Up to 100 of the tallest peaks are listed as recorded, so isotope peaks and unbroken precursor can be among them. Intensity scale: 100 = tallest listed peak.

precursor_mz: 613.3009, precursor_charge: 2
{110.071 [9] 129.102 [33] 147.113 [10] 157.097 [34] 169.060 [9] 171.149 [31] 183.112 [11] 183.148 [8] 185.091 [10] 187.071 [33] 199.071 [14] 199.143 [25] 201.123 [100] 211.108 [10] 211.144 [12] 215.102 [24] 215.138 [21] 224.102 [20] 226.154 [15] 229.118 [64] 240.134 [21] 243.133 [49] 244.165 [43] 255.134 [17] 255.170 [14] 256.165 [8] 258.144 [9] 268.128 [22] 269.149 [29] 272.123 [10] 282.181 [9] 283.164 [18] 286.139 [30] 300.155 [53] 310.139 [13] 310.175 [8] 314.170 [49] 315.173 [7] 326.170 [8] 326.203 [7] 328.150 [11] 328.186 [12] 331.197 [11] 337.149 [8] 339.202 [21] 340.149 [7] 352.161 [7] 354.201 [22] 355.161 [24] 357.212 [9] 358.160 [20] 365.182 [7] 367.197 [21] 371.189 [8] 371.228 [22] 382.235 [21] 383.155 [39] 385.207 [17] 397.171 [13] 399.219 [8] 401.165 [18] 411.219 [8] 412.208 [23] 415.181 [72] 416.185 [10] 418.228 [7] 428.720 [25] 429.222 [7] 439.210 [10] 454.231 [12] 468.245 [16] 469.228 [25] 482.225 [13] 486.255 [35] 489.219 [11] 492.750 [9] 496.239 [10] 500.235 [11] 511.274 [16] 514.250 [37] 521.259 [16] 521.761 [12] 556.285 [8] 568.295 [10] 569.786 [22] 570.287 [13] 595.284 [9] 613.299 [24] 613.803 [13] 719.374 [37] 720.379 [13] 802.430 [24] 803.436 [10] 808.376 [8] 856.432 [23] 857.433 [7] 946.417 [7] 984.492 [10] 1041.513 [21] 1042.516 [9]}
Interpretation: SPGGAHGMLSSPK
Match probability: 99%
Modified residues: none
Chemical formula: C51H84N16O17S
Precursor error: -4.0 ppm
Cleavages seen: 9 of 12
Species: Homo sapiens
Precursor neutral mass: 1224.587 Da
Order not shown by the fragments: G4-A5, G7-L9
Assignments: y3-NH3 (314.170); y2 (244.165); y7 (719.374); a2 (157.097); y1-H2O (129.102); y8(2+) (428.720); prec(2+) (613.299); y8 (856.432); y12(2+) (569.786); y11 (1041.513); b3-H2O (224.102); internal-LSSP (385.207); y11(2+) (521.259); y2-H2O (226.154); y12(2+) isotope (570.287); y7 isotope (720.379); prec(2+) isotope (613.803); y11(2+) isotope (521.761); y3 (331.197); b6-H2O (489.219); y1 (147.113); y10 (984.492); b2 (185.091); internal-HGML (439.210); internal-SSP (272.123); y11 isotope (1042.516); imm(H) (110.071); y10(2+) (492.750); b9 (808.376); y8 isotope (857.433); y4 (418.228); y3-NH3 isotope (315.173); b5-H2O (352.161); y8(2+) isotope (429.222)

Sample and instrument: Sample origin: Homo sapiens. The peptide ions were fragmented by HCD.